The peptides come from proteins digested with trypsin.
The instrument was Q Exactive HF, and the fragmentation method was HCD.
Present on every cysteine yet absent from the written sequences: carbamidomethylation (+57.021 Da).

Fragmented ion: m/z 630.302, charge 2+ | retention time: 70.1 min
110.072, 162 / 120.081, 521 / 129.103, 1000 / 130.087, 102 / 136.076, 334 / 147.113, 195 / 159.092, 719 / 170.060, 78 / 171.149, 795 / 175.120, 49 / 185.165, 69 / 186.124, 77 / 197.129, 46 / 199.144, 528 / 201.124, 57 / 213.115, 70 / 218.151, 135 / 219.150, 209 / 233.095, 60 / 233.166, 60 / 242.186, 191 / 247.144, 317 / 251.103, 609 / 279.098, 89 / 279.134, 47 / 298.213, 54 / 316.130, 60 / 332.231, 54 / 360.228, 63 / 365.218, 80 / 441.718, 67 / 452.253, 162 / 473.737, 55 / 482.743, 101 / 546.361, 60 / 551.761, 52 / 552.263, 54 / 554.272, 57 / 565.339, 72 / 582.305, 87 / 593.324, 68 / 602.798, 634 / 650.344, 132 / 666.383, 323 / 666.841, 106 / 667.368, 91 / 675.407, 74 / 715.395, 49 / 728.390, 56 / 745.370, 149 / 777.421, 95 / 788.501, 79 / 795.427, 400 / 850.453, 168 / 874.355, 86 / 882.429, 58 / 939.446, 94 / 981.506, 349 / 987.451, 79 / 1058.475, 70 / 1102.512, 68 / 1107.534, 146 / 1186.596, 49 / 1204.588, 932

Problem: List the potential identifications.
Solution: DYWETISFAK (prob. 0.99)

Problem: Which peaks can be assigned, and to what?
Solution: 120.081 (imm F), 129.103 (y1-H2O), 130.087 (y1-NH3), 136.076 (imm Y), 147.113 (y1), 159.092 (imm W), 201.124 (y2-NH3), 218.151 (y2), 251.103 (a2), 279.098 (b2), 365.218 (y3), 452.253 (y4), 482.743 (y8-NH3++), 565.339 (y5), 666.383 (y6), 777.421 (y7-H2O), 795.427 (y7), 981.506 (y8)

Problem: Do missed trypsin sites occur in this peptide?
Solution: No missed cleavages.

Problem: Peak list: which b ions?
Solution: b2.

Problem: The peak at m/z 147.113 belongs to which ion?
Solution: You are looking at y1 at m/z 147.113, which corresponds to the last residue (K), charge 1+.

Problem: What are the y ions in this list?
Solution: y1, y2, y3, y4, y5, y6, y7 and y8.